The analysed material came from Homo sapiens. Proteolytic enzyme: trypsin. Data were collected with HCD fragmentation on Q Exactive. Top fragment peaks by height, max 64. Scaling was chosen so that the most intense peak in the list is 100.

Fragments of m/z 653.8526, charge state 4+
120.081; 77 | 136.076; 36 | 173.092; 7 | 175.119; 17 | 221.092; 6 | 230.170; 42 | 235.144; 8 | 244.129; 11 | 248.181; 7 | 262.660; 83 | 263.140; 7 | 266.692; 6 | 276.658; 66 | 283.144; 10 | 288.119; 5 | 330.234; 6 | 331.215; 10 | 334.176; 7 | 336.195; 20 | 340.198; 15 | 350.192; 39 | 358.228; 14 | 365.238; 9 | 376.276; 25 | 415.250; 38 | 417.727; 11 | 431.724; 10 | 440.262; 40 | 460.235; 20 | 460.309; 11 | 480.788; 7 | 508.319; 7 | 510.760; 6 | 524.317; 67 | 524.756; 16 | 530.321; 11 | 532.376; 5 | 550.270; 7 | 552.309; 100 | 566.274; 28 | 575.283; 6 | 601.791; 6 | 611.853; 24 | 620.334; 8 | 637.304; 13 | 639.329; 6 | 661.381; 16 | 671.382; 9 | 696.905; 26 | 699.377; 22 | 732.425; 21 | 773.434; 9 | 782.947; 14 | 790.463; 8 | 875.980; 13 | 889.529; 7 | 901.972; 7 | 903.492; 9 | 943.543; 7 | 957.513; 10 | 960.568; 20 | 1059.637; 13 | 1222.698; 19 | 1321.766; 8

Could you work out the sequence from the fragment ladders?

Charge 4+ and m/z 653.8526 put the neutral mass of the precursor at 2611.381 Da.

Series: y; read from: C-terminus; start: water plus a proton (19.018):
y1 376.276: +357.258 = K(+229.16)
y2 532.376: +156.100 = R
y4 790.463: +258.087 = a mass that would fit E + E
y5 889.529: +99.066 = V
y6 960.568: +71.039 = A
y7 1059.637: +99.069 = V
y8 1222.698: +163.061 = Y
y9 1321.766: +99.068 = V
MH+ exceeds the last y ion by 1290.62, corresponding to a gap of unknown composition

b series, reading in from the N-terminus, initial value a proton (1.007):
b1 358.228: +357.221 = Q with the terminal +229.16
b2 415.250: +57.022 = G
b3 552.309: +137.059 = H
b4 699.377: +147.068 = F

Given the precursor mass, the b ion at 699.377 and the y ion at 1321.766 break bonds that are 592.25 apart: a gap of unknown composition

The steps fix (+229.16)-QGHF[gap 592.25]VYVAV[gap 258.087]RK(+229.16), where a mass stands for residues that they leave open.

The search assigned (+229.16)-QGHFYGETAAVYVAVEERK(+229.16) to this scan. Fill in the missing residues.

592.25: YGETAA, 592.249 by calculation
258.087: EE, 258.085 by calculation
Its calculated mass is 2611.380 Da, and the precursor gives 2611.381.

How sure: confident
Assigned peaks:
y(1) 376.276
y(2) 532.376
y(2)++ 266.692
y(3)++ 331.215
y(4) 790.463
y(5) 889.529
y(6) 960.568
y(6)++ 480.788
y(7) 1059.637
y(7)++ 530.321
y(8) 1222.698
y(8)++ 611.853
y(9) 1321.766
y(9)++ 661.381
y(10)++ 696.905
y(11)++ 732.425
y(12)++ 782.947
y(14)++ 875.980
y(15)++ 957.513
b(1) 358.228
b(2) 415.250
b(3) 552.309
b(3)++ 276.658
b(4) 699.377
b(4)++ 350.192
b(5)++ 431.724
b(6)++ 460.235
b(7)++ 524.756
b(8)++ 575.283
y(4)-NH3 773.434
y(6)-NH3 943.543
b(8)-H2O++ 566.274
b(9)-H2O++ 601.791
a(1) 330.234
a(3) 524.317
a(4) 671.382
internal-TA 173.092
internal-YG 221.092
internal-VY-CO 235.144
internal-TAA 244.129
internal-VY 263.140
internal-GET 288.119
internal-AVY 334.176
imm. F 120.081
imm. Y 136.076
cleaved tag 230.170